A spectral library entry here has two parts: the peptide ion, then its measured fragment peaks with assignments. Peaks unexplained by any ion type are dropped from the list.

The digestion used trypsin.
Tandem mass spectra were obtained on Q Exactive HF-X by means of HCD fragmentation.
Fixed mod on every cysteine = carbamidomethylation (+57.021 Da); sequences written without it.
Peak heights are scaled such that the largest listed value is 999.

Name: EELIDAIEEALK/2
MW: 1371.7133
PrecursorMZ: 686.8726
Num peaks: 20
102.057 91 a1
129.104 195 y1-H2O
130.088 218 y1-NH3
147.115 465 y1
231.100 246 a2
241.085 177 b2-H2O
259.096 813 b2
260.200 297 y2
331.239 110 y3
354.171 290 b3-H2O
372.181 379 b3
460.282 151 y4
467.256 78 b4-H2O
582.288 67 b5-H2O
589.325 173 y5
702.411 232 y6
773.451 306 y7
888.479 999 y8
1001.566 373 y9
1114.650 189 y10
Conf.: almost certain

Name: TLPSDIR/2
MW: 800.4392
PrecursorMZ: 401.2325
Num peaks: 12
112.089 26 R-NH3 immonium
158.095 40 y1-NH3
175.122 607 y1
187.147 999 a2
215.142 142 b2
288.207 578 y2
294.165 514 y5++
300.124 61 internal PSD
403.236 44 y3
490.269 174 y4
570.300 25 y5-NH3
587.323 678 y5
Conf.: almost certain

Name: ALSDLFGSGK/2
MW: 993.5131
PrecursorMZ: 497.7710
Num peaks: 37
120.083 135 F immonium
129.104 63 y1-H2O
130.088 22 y1-NH3
147.115 47 y1
157.136 999 a2
173.131 32 internal LS-CO
175.074 17 internal SD-CO
185.131 312 b2
201.126 37 internal LS
203.069 24 internal SD
204.137 61 y2
205.101 17 internal FG
229.122 12 internal DL
233.168 30 internal LF-CO
254.154 10 b3-H2O
261.162 14 internal LF
272.164 30 b3
273.160 11 y3-H2O
291.170 88 y3
298.144 25 internal LSD-H2O
316.155 72 internal LSD
330.179 22 y4-H2O
348.193 219 y4
369.181 19 b4-H2O
387.192 25 b4
396.704 11 y8-H2O++
453.244 18 y9-H2O++
477.252 11 y5-H2O
488.765 32 precursor-H2O++
489.258 17 precursor-NH3++
495.263 214 y5
608.349 170 y6
629.341 14 b6-H2O
723.377 122 y7
792.399 57 y8-H2O
810.410 809 y8
923.487 20 y9
Conf.: almost certain